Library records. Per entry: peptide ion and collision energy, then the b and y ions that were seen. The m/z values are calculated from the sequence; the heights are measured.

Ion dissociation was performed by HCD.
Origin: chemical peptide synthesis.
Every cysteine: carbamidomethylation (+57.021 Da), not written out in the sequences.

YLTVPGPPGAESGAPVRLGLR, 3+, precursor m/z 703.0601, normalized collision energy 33
[175.12,2] "y1"
[277.15,1] "b2"
[345.22,1] "y3"
[378.20,1] "b3"
[441.29,1] "y8++"
[458.31,1] "y4"
[477.27,1] "b4"
[513.31,2] "y10++"
[574.32,2] "b5"
[577.84,1] "y11++"
[613.35,1] "y12++"
[641.86,1] "y13++"
[690.39,4] "y14++"
[728.40,1] "b7"
[738.92,1] "y15++"
[767.43,100] "y16++"
[810.53,1] "y7"
[815.95,1] "y17++"
[1025.62,1] "y10"
[1533.85,1] "y16"

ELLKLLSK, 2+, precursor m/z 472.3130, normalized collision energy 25
[147.11,33] "y1"
[234.14,36] "y2"
[243.13,46] "b2"
[294.71,2] "y5++"
[347.23,19] "y3"
[351.25,24] "y6++"
[356.22,7] "b3"
[407.79,37] "y7++"
[460.31,37] "y4"
[484.31,2] "b4"
[588.41,53] "y5"
[597.40,9] "b5"
[701.49,100] "y6"
[710.48,14] "b6"
[797.51,13] "b7"
[814.58,3] "y7"

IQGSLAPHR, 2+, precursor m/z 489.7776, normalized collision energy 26
[175.12,7] "y1"
[242.15,31] "b2"
[299.17,4] "b3"
[312.18,1] "y2"
[386.20,3] "b4"
[409.23,20] "y3"
[433.24,14] "y8++"
[480.27,12] "y4"
[570.32,1] "b6"
[593.35,7] "y5"
[680.38,8] "y6"
[737.41,100] "y7"
[804.44,1] "b8"
[865.46,7] "y8"